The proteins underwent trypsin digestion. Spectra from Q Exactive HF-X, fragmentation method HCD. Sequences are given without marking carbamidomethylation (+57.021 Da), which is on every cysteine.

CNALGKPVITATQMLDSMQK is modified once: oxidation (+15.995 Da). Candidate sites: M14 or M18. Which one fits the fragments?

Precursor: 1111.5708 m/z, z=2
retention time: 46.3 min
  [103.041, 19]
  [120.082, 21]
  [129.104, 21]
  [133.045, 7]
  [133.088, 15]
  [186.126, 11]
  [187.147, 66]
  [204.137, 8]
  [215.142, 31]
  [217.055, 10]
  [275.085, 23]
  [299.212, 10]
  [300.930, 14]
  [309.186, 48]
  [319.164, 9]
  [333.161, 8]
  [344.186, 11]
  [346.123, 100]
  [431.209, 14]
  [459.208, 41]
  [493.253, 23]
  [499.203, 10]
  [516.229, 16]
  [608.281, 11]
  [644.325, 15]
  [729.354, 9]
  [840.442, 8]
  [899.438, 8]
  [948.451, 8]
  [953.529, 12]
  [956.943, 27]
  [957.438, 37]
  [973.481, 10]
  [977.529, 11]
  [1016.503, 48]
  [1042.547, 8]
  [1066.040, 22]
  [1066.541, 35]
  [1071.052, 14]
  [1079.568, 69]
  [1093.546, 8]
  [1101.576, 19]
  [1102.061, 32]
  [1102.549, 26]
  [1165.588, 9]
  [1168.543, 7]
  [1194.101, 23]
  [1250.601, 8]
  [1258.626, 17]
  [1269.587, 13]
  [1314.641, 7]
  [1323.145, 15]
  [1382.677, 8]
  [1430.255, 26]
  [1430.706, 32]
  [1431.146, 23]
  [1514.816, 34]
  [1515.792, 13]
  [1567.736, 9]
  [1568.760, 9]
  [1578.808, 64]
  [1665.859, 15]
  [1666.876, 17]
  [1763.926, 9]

A fit to y4 at 493.253 and y5 at 608.281 is obtained with M14 and not with M18. The site is M14, and the peptide is written CNALGKPVITATQM[Oxidation]LDSMQK.

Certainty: near certain, 99%
Assignments: 493.25 is y4, 608.28 is y5, 1168.54 is y10, 1269.59 is y11, 1382.68 is y12, 1578.81 is y14, 1763.93 is y16, 275.09 is b2, 346.12 is b3, 459.21 is b4, 516.23 is b5, 644.33 is b6, 840.44 is b8, 953.53 is b9, 129.10 is y1-18, 1514.82 is y14-64, 499.20 is b5-17, 133.05 is a1, 431.21 is a4, 1079.57 is parent-64^2+, 1102.55 is parent-18^2+, 299.21 is int LGK